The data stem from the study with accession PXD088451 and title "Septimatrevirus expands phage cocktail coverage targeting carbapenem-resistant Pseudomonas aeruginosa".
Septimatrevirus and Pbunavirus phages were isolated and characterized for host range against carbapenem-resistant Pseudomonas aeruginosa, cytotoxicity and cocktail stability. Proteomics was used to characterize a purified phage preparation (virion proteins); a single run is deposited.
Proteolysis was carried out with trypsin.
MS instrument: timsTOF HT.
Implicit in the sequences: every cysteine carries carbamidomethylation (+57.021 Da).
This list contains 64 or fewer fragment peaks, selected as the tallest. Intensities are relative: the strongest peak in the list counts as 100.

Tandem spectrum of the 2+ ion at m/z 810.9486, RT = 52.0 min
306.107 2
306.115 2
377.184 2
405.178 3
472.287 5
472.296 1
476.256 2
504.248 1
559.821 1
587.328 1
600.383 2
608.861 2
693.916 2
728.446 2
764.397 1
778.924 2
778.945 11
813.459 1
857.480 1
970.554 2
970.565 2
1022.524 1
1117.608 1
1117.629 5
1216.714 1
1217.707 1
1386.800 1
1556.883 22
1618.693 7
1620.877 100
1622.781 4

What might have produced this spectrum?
{"SM(ox)AVVFIEQKPVTR": "almost certain"}

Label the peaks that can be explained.
b3 = 306.12, a4 = 377.18, b4 = 405.18, y4 = 472.29, a5 = 476.26, b5 = 504.25, y5 = 600.38, y10(2+) = 608.86, y12(2+) = 693.92, y6 = 728.45, b7 = 764.40, parent-CH4SO(2+) = 778.95, y7 = 857.48, y8 = 970.57, y9 = 1117.63, y10 = 1216.71, y10 M+1 = 1217.71, y12 = 1386.80, parent = 1620.88

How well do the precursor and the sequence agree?
The m/z should be 810.9425 in theory, so the error is +7.5 ppm.

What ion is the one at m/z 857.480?
Identity of m/z 857.480: y7 - the last 7 residues (EQKPVTR), charge 1+.

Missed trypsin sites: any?
No missed sites.

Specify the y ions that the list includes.
y4, y5, y6, y7, y8, y9, y10 and y12.